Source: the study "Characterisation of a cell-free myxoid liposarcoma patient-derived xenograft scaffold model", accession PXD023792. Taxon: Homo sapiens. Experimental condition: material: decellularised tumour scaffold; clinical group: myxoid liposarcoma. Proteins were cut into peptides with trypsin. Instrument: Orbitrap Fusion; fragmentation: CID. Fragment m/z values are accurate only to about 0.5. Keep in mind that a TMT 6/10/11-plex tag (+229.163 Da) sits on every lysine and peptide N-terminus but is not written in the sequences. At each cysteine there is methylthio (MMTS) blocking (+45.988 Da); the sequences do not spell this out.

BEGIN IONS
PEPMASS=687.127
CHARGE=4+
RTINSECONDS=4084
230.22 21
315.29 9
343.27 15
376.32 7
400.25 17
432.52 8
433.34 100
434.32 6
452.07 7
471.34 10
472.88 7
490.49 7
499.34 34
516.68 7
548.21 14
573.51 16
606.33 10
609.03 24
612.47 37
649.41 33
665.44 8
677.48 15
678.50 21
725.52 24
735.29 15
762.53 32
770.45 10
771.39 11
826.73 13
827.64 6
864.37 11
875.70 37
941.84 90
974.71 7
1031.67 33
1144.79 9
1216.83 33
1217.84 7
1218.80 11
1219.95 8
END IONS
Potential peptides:
  QFTPCQLLADHANSPNKK [0.99]
Modifications: only the fixed ones
Elemental formula: C112[13C]12H200N29[15N]3O33S2
Monoisotopic mass: 2744.4711 Da
Share of listed intensity explained: 26%
Bond coverage: 10 of 17
Protein: Trifunctional enzyme subunit alpha, mitochondrial (HADHA, P40939)
Neutral mass: 2744.479 Da
Order not fixed by the main ion series: Q1-T3, P4-L7, P15-K17
Annotated peaks: 376.32 y1, 472.88 y4(2+), 490.49 y9(3+), 516.68 y5(2+), 573.51 y6(2+), 606.33 b3, 609.03 y7(2+), 677.48 y8(2+), 735.29 y9(2+), 770.45 y10(2+), 826.73 y11(2+), 1031.67 y5, 1216.83 y7, 1217.84 y7 isotope